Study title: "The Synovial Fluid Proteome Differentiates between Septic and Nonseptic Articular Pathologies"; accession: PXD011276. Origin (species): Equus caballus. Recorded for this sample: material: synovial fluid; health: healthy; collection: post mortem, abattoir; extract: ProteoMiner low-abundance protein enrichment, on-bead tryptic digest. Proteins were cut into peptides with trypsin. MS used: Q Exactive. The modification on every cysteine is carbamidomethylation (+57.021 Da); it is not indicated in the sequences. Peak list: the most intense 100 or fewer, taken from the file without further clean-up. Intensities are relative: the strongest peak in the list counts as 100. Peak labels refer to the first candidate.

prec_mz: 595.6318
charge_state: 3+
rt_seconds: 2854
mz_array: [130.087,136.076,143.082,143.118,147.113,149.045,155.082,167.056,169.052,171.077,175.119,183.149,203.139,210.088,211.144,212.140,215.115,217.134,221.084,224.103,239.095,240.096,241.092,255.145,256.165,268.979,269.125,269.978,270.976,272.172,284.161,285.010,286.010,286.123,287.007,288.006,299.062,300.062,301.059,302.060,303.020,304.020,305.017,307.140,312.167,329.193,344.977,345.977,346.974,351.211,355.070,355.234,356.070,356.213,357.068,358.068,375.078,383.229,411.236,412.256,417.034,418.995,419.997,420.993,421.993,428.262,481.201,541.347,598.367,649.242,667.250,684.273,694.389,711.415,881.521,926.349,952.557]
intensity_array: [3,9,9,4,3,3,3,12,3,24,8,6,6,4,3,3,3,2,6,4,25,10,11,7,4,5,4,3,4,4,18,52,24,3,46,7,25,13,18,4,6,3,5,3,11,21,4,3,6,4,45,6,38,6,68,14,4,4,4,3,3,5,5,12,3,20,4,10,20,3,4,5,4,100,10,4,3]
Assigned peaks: y1+ at 175.119, y2+ at 272.172, y3+ at 329.193, y4+ at 428.262, y5+ at 541.347, y6+ at 598.367, y7+ at 711.415, y7++ at 356.213, y9+ at 881.521, y10+ at 952.557, b3+ at 269.125, y2-NH3+ at 255.145, y3-NH3+ at 312.167, y4-NH3+ at 411.236, y7-NH3+ at 694.389, b8-H2O+ at 684.273, int(GLP(+15.99)) at 284.161, int(GPM) at 286.123, int(P(+15.99)GLV) at 383.229
Best match: NGPMGTSGMAGLP(+15.99)GLVGPR
Est. probability: 0.99
Also possible: -
Chemical formula: C74H125N23O24S2
Calculated monoisotopic mass: 1783.8709 Da
Error: +1.5 ppm
Explained intensity: 30%
Neutral mass: 1783.874 Da